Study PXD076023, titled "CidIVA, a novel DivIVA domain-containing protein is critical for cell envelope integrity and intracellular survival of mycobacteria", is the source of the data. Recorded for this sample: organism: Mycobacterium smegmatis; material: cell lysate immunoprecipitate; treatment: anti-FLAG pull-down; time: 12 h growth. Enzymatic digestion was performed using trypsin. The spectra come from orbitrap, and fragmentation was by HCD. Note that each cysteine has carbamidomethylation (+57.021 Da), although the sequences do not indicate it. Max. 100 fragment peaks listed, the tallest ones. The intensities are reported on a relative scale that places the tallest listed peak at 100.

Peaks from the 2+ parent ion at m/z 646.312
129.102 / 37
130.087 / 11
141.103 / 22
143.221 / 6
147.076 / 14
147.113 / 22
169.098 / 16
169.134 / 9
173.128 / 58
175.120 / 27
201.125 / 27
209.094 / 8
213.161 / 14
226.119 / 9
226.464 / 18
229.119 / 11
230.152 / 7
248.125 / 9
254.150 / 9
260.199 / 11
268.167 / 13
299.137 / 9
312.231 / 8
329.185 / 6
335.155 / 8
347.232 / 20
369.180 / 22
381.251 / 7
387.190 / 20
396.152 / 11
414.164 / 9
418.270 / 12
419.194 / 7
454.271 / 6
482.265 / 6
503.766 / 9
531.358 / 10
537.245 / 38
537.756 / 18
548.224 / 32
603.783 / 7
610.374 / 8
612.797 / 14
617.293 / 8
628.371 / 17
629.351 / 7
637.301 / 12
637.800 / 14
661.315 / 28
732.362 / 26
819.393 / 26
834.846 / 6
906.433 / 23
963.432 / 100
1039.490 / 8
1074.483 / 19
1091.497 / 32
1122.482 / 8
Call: SLQGSSAIEEDR
Conf.: very high, 99%
PTMs: none; Theoretical neutral mass: 1290.6052 Da; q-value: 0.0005; Neutral mass: 1290.609 Da; Residues whose order the peaks leave open: S1-L2, E10-D11
Explained peaks: 175.120 (y1); 419.194 (y3); 548.224 (y4); 661.315 (y5); 732.362 (y6); 819.393 (y7); 906.433 (y8); 963.432 (y9); 1091.497 (y10); 201.125 (b2); 329.185 (b3); 1074.483 (y10-NH3); 537.245 (y10-H2O²⁺); 369.180 (b4-NH3); 173.128 (a2); 637.301 (p-H2O²⁺); 637.800 (p-NH3²⁺)